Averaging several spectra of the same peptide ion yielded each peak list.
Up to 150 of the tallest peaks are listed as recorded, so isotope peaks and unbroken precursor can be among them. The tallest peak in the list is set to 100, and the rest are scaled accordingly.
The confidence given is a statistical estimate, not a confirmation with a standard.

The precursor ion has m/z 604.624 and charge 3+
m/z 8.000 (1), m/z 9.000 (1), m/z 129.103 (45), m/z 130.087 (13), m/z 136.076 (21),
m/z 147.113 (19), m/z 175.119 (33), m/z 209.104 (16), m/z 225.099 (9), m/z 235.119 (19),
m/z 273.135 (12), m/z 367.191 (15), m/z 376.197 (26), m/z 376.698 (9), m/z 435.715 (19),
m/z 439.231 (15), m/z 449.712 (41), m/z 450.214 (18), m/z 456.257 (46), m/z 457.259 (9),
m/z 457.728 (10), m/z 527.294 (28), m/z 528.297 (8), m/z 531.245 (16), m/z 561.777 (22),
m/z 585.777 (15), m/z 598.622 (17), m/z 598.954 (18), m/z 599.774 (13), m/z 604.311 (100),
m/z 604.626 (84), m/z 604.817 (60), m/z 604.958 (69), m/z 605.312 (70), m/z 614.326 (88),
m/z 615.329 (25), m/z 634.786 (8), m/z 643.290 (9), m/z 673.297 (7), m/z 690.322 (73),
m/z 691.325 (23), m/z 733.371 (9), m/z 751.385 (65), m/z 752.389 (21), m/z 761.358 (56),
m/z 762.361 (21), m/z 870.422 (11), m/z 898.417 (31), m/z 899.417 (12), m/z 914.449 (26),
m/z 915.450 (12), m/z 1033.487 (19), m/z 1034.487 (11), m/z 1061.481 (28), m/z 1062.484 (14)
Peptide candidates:
1. RFAEADAHYHSAPPSR - 0.99
PTMs: none; Calculated mass: 1810.8499 Da; Matched intensity: 74%; Bond coverage: 8 of 15; Source protein: Sodium/proline symporter (putP, P07117); Residues: 483-498; Protein's organism: Escherichia coli; Stretches of unproven order: R1-D6, P13-S15
Explained peaks: 175.119 is y1 | 456.257 is y4 | 527.294 is y5 | 614.326 is y6 | 751.385 is y7 | 376.197 is y7 2+ | 914.449 is y8 | 457.728 is y8 2+ | 561.777 is y10 2+ | 690.322 is b6 | 761.358 is b7 | 898.417 is b8 | 449.712 is b8 2+ | 1061.481 is b9 | 531.245 is b9 2+ | 599.774 is b10 2+ | 643.290 is b11 2+ | 439.231 is y4-NH3 | 733.371 is y7-H2O | 367.191 is y7-H2O 2+ | 673.297 is b6-NH3 | 870.422 is a8 | 1033.487 is a9 | 598.622 is prec-H2O 3+ | 604.626 is prec 3+ | 209.104 is int. AH | 225.099 is int. HS | 136.076 is Imm-Y | 376.698 is y7 2+ 13C | 450.214 is b8 2+ 13C | 457.259 is y4 13C | 528.297 is y5 13C | 598.954 is prec-H2O 3+ 13C | 604.958 is prec 3+ 13C | 615.329 is y6 13C | 691.325 is b6 13C | 752.389 is y7 13C | 762.361 is b7 13C | 899.417 is b8 13C | 915.450 is y8 13C | 1034.487 is a9 13C | 1062.484 is b9 13C

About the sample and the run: Species sampled: Escherichia coli. For these spectra the fragmentation method was HCD.